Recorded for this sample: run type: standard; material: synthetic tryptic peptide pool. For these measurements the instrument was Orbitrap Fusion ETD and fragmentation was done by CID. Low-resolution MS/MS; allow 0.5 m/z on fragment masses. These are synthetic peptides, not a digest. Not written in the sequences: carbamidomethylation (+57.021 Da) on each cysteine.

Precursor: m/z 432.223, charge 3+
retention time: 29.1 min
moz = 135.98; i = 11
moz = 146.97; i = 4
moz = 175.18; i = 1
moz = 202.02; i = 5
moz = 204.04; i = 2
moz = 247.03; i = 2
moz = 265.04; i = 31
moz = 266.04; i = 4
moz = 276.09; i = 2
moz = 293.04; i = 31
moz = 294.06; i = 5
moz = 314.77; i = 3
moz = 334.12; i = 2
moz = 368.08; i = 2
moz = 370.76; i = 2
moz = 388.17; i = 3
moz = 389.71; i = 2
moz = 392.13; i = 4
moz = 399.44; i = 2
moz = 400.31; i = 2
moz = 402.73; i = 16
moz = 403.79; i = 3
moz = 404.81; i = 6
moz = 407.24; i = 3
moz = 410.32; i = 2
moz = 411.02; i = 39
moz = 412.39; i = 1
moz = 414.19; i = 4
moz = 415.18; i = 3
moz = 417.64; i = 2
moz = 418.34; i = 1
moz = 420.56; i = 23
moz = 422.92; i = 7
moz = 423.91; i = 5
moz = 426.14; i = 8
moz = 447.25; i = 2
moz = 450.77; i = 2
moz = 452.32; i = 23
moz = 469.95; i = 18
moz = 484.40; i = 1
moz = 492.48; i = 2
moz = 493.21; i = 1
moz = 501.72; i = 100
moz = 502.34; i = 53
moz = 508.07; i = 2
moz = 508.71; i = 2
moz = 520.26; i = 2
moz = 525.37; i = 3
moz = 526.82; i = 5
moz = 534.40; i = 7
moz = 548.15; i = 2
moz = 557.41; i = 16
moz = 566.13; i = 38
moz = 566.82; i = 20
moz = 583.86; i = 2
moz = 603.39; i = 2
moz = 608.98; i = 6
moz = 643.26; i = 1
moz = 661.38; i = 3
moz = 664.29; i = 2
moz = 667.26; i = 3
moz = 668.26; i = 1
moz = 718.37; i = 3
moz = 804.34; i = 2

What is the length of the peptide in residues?
10 residues in total.

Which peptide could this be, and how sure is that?
YEVVHM[Oxidation]LLM[Oxidation]K
ID confidence: 99%

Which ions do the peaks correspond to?
imm(Y) (135.98); y1 (146.97); a2 (265.04); b2 (293.04); b5(2+) (314.77); b6(2+) (388.17); b3 (392.13); y6(2+) (402.73); y3 (407.24); y7(2+) (452.32); y8(2+) or b8(2+) (501.72); y4 (520.26); y9-H2O(2+) (557.41); y9(2+) (566.13); y5 (667.26); y5 iso1 (668.26); y6 (804.34)